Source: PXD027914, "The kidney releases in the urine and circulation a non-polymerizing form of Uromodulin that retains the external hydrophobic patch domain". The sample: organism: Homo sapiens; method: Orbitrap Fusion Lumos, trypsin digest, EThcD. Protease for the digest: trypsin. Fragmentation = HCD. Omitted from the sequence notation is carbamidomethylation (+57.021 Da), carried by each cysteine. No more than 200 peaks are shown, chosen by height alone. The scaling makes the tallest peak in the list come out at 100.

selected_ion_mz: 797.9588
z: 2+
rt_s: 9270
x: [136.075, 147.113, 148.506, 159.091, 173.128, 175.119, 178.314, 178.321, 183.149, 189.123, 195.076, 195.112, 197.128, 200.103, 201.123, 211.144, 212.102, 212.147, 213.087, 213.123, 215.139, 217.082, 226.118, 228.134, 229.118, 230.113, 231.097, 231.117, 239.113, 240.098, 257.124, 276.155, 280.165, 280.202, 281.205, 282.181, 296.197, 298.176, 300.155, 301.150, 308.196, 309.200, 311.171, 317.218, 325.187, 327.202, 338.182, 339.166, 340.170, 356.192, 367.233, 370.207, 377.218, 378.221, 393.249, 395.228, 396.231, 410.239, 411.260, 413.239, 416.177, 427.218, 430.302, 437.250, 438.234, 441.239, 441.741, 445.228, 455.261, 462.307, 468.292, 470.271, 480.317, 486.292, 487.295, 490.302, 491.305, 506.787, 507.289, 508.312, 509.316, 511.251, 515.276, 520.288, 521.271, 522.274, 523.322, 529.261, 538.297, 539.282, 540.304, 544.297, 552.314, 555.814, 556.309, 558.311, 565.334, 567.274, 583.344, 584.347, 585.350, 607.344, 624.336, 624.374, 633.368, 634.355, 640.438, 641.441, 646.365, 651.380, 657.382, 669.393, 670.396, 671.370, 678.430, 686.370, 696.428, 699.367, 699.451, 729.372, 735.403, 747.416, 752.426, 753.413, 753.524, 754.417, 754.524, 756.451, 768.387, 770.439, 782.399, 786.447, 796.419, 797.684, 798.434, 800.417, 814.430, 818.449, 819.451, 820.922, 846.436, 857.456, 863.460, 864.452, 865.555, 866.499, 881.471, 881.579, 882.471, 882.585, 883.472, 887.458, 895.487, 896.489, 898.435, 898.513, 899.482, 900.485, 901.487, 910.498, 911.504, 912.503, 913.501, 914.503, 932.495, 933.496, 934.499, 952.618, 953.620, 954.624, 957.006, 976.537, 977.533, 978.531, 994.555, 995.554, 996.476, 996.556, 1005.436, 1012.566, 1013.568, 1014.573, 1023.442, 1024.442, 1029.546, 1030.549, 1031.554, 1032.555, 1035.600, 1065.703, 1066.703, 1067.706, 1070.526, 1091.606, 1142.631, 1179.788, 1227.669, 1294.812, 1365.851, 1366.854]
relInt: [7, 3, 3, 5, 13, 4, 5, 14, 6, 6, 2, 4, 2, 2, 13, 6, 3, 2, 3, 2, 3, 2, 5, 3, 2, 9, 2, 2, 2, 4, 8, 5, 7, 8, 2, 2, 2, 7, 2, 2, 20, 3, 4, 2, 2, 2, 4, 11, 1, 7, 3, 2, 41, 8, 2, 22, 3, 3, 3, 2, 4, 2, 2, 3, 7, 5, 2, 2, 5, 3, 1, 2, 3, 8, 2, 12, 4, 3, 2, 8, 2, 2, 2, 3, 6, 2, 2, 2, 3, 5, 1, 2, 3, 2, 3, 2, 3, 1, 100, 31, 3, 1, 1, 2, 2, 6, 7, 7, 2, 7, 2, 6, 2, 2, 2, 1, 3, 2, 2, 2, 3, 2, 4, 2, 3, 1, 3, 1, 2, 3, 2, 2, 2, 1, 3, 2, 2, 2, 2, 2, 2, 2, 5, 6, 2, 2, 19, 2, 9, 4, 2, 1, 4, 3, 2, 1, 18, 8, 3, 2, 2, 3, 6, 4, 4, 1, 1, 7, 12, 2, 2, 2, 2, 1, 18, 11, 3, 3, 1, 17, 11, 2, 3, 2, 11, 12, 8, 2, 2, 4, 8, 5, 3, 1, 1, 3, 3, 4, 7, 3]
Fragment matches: 189.123 = y2+, 276.155 = y3+, 486.292 = y5+, 583.344 = y6+, 696.428 = y7+, 257.124 = b2+, 356.192 = b3+, 455.261 = b4+, 556.309 = b5+, 669.393 = b6+, 770.439 = b7+, 899.482 = b8+, 1012.566 = b9+, 565.334 = y6-H2O+, 239.113 = b2-H2O+, 240.098 = b2-NH3+, 338.182 = b3-H2O+, 339.166 = b3-NH3+, 437.250 = b4-H2O+, 438.234 = b4-NH3+, 538.297 = b5-H2O+, 539.282 = b5-NH3+, 651.380 = b6-H2O+, 752.426 = b7-H2O+, 753.413 = b7-NH3+, 881.471 = b8-H2O+, 994.555 = b9-H2O+, 1091.606 = b10-H2O+, 280.165 = internal PIS-H2O, 298.176 = internal PIS, 308.196 = internal LPP, 327.202 = internal QVV, 395.228 = internal PPIS, 411.260 = internal PISI, 445.228 = internal TLTE, 508.312 = internal PPISI, 309.200 = internal LPP isotope, 340.170 = b3-NH3+ isotope, 396.231 = internal PPIS isotope, 487.295 = y5+ isotope, 509.316 = internal PPISI isotope, 584.347 = y6+ isotope, 585.350 = y6+ 2nd isotope, 670.396 = b6+ isotope, 754.417 = b7-NH3+ isotope, 882.471 = b8-H2O+ isotope, 883.472 = b8-H2O+ 2nd isotope, 900.485 = b8+ isotope, 901.487 = b8+ 2nd isotope, 995.554 = b9-H2O+ isotope, 996.556 = b9-H2O+ 2nd isotope, 1013.568 = b9+ isotope, 1014.573 = b9+ 2nd isotope
Best match: QQVVTLTELPPISIG
Estimated probability: 99%
Calculated monoisotopic mass: 1593.8978 Da
Likely co-fragmented peptide: TQADLLAQLPLLGIK [z=2] - 147.113 = y1+, 230.113 = b2+, 301.150 = b3+, 317.218 = y3+, 416.177 = b4+, 430.302 = y4+, 529.261 = b5+, 640.438 = y6+, 753.524 = y7+, 881.579 = y8+, 952.618 = y9+, 1065.703 = y10+